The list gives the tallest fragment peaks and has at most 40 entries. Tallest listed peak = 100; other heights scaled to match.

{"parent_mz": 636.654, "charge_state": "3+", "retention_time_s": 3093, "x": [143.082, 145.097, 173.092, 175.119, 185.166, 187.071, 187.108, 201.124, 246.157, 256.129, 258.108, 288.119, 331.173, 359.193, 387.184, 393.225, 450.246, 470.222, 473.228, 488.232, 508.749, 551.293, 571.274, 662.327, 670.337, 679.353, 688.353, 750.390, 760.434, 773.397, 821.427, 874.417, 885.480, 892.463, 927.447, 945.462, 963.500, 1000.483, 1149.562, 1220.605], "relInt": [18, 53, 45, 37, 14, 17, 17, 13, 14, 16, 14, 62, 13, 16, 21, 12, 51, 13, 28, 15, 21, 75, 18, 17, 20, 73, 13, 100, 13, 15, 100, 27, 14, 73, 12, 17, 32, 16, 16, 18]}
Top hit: TADVTTVADAAAAAQTGFAR (0.99)
Modified residues: none | Formula: C80H130N24O30 | Calculated monoisotopic mass: 1906.9385 Da | Intensity explained: 87% | Backbone bonds with an ion: 17 of 19 | Species: Frankia alni
Explained peaks: y1 +R 175.119, y2 +A 246.157, y3 +F 393.225, y4 +G 450.246, y5 +T 551.293, y6 +Q 679.353, y7 +A 750.390, y8 +A 821.427, y9 +A 892.463, y10 +A 963.500, y12 +DA 1149.562, y13 +A 1220.605, b2 +TA 173.092, b3 +D 288.119, b4 +V 387.184, b5 +T 488.232, b7 +TV 688.353, b9 +AD 874.417, b10 +A 945.462, y6-NH3 662.327, y6-H2O(2+) 331.173, b5-H2O 470.222, b6-H2O 571.274, b7-H2O 670.337, b10-H2O 927.447, a2 145.097, a4 359.193, int(AA) 143.082, int(AD) 187.071, int(VT) 201.124, int(ADA) 258.108

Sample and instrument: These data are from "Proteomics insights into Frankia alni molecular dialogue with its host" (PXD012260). Source organism: Frankia alni ACN14a. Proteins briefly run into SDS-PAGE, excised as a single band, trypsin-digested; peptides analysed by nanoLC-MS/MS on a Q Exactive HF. Sample conditions: strain: ACN14a. Digestion was done with trypsin.